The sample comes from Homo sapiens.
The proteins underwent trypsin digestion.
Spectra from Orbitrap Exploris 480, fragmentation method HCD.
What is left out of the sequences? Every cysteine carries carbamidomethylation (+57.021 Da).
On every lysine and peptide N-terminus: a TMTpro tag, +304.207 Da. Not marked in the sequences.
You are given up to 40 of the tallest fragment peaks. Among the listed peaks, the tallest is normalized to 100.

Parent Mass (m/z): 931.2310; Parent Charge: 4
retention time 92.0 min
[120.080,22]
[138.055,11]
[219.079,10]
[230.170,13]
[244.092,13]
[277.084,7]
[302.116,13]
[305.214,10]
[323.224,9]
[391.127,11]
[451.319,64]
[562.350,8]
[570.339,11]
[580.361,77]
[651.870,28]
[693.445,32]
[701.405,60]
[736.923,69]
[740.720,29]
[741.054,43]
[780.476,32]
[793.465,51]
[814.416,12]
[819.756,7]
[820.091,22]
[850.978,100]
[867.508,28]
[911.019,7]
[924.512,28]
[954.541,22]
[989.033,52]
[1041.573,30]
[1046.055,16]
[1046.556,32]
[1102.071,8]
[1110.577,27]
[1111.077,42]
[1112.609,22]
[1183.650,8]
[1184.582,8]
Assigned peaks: y_1 +K (451.319); y_2 +E (580.361); y_3 +L (693.445); y_4 +S (780.476); y_5 +S (867.508); y_6 +S (954.541); y_7 +S (1041.573); y_8 +A (1112.609); y_9 +A (1183.650); b_4^2 (570.339); b_5^2 +Y (651.870); b_6^2 +V (701.405); b_7^2 +A (736.923); b_8^2 +L (793.465); b_9^2 +D (850.978); b_10^2 +F (924.512); b_11^2 +E (989.033); b_12^2 +N (1046.055); b_13^2 +E (1110.577); y_2-H2O (562.350); b_13-NH3^2 (1102.071); int M[+15.9949]A (219.079); int EN (244.092); int EM[+15.9949] (277.084); int NEM[+15.9949] (391.127); immonium F (120.080); intact tag (305.214); b_12^2 13C (1046.556); b_13^2 13C (1111.077)
Leading candidate: EKLCYVALDFENEM[+15.9949]ATAASSSSLEK
Confidence: 98%
PTMs: oxidation on M14
Formula: C143[13C]21H264N32[15N]6O54S2
Calculated monoisotopic mass: 3720.9048 Da
Precursor mass error: -2.7 ppm
Explained intensity: 84%
Backbone bonds with an ion: 19 of 24
Order not shown by the fragments: E1-C4, M14-T16